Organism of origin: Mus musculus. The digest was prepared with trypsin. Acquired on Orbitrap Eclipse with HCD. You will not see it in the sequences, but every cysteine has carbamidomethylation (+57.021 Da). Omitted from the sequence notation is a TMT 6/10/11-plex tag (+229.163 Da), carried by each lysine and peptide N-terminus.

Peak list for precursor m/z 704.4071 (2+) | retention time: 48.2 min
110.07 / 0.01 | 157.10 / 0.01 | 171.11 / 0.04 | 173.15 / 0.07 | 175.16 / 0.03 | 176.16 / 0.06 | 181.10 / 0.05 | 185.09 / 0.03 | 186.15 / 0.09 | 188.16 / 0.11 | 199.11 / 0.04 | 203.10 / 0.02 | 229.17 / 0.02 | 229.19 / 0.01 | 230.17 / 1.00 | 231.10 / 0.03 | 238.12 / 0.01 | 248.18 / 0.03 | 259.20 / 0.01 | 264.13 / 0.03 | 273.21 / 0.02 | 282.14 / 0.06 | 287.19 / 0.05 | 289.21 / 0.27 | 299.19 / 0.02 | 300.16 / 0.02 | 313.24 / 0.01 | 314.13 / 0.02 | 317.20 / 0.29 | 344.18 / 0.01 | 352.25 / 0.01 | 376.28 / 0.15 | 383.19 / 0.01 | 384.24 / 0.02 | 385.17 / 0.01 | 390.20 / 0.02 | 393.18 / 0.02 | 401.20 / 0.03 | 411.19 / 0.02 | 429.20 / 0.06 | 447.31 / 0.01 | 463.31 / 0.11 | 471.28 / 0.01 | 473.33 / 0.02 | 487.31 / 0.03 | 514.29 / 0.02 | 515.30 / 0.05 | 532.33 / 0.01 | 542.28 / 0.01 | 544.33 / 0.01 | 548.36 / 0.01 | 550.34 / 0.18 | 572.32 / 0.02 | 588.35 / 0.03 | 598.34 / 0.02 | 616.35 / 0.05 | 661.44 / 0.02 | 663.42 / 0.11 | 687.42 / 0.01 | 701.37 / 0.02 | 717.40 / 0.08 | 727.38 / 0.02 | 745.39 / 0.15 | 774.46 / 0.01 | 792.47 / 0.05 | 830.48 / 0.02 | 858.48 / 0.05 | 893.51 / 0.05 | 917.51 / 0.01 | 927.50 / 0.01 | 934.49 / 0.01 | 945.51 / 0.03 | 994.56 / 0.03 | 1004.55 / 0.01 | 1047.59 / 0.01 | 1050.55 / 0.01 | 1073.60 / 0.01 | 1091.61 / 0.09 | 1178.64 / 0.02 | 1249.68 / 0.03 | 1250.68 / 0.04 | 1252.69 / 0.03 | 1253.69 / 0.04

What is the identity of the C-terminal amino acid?
That is lysine (K).

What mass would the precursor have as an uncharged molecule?
Evaluating 2 × (m/z − 1.00728) gives 1406.800 Da.

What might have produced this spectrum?
SPTTELSSK
Reliability: 99%

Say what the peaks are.
230.17 -> cleaved tag, 317.20 -> b1+, 289.21 -> a1+, 550.34 -> y3+, 745.39 -> b5+, 376.28 -> y1+, 463.31 -> y2+, 663.42 -> y4+, 1091.61 -> y8+, 717.40 -> a5+, 429.20 -> internal PTTE, 282.14 -> internal PTT-H2O, 515.30 -> b3+, 792.47 -> y5+, 616.35 -> b4+, 893.51 -> y6+, 858.48 -> b6+, 181.10 -> internal PT-H2O, 171.11 -> internal PT-CO, 199.11 -> internal PT, 231.10 -> internal TE, 487.31 -> a3+, 994.56 -> y7+, 185.09 -> internal TT-H2O, 588.35 -> a4+, 945.51 -> b7+, 727.38 -> b5-H2O+, 300.16 -> internal PTT, 830.48 -> a6+, 598.34 -> b4-H2O+, 203.10 -> internal TT, 774.46 -> y5-H2O+, 917.51 -> a7+, 542.28 -> internal PTTEL, 532.33 -> y3-H2O+, 1073.60 -> y8-H2O+, 344.18 -> internal TEL, 927.50 -> b7-H2O+

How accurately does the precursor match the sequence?
The calculated m/z comes out at 704.4084, for an error of -1.9 ppm.

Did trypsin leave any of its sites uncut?
The peptide contains none.

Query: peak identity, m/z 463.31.
Ion: y2+. m/z: 463.31. Corresponds to the last 2 residues (SK), charge 1+.

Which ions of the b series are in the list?
b1, b3, b4, b5, b6 and b7.